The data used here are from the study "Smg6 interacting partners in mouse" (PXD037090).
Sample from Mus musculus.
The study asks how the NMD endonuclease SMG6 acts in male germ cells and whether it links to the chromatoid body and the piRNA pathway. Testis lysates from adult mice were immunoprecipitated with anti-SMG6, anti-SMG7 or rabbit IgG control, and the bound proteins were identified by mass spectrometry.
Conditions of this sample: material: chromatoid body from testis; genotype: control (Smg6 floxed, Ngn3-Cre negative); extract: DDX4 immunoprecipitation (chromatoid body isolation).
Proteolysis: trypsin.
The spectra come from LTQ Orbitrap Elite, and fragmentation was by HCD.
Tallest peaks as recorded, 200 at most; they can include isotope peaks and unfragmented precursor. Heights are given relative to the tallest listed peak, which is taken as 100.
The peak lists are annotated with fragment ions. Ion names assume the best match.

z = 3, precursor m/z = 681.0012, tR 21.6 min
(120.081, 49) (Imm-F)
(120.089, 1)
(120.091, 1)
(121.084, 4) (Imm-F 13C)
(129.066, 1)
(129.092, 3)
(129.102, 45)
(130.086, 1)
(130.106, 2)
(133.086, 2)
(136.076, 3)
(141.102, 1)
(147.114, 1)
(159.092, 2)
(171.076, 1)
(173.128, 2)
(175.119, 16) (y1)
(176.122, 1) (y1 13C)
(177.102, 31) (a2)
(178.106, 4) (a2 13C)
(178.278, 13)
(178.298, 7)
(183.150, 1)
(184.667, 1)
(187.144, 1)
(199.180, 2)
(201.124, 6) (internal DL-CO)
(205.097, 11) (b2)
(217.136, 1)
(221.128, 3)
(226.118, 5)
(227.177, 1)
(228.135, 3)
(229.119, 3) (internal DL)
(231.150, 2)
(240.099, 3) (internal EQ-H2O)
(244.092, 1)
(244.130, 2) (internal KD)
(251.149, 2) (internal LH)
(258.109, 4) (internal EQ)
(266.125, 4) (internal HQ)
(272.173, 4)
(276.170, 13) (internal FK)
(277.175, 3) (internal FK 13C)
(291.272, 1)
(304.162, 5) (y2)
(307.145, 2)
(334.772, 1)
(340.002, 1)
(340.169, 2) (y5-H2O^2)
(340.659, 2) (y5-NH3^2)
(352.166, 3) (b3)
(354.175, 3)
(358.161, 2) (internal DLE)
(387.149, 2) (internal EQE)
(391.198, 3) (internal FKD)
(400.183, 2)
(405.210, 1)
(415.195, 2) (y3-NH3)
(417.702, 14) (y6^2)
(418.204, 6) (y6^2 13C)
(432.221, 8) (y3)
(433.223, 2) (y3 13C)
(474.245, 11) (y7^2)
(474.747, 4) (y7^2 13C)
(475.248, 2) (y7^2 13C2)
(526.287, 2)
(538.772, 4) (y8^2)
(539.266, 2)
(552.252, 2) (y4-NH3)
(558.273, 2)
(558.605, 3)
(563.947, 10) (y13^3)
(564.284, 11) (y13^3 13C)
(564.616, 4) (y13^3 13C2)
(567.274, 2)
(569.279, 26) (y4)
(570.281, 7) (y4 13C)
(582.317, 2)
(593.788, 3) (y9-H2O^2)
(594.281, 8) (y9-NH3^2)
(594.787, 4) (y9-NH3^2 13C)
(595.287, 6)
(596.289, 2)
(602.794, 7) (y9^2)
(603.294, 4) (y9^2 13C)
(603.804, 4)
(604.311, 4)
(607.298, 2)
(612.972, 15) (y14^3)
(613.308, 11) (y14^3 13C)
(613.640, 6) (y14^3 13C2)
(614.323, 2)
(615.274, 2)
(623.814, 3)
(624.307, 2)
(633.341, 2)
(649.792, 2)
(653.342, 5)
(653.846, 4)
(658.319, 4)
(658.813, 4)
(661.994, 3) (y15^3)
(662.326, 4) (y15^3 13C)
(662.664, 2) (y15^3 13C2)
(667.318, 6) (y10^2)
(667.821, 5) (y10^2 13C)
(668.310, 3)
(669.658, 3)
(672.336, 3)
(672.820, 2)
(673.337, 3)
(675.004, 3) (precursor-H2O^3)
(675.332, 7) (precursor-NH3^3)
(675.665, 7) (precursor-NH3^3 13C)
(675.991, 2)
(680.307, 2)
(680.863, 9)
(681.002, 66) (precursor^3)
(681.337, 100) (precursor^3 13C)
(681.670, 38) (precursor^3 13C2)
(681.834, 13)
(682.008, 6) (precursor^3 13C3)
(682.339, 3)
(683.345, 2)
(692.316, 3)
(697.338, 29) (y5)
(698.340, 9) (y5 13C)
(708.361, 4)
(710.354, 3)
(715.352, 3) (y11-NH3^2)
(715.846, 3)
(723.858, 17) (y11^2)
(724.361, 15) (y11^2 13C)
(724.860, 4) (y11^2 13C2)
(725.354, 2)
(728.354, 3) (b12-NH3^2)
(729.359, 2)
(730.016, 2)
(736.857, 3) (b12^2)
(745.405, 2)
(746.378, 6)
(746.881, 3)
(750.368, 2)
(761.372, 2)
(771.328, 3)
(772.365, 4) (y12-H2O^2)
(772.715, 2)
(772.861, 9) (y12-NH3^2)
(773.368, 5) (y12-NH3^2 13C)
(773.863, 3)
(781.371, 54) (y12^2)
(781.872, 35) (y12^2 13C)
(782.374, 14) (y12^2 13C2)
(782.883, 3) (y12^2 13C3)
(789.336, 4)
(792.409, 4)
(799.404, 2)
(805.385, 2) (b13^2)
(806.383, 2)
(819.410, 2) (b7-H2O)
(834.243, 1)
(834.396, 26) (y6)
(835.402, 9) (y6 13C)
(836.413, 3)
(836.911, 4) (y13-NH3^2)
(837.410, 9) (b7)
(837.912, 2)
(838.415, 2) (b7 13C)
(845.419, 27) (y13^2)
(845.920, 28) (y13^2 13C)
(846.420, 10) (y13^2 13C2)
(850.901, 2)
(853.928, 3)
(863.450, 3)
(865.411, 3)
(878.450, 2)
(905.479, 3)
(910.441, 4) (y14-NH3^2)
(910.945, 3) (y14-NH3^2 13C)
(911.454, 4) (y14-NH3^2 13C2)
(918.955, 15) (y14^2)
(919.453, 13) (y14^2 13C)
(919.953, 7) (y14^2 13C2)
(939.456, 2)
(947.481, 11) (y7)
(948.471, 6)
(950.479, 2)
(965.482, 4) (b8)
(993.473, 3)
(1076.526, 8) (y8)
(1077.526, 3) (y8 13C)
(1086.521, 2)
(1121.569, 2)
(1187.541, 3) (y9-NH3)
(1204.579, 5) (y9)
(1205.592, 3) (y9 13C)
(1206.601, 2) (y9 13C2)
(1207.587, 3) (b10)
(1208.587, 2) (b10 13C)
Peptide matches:
- GFFKDLEQELHQHQER (0.99)
Modifications: none; Elemental formula: C90H133N27O28; Theoretical neutral mass: 2039.9813 Da; Mass error: +0.2 ppm; Cleavages seen: 15 of 15; Observed mass: 2039.982 Da; Order taken from the database: none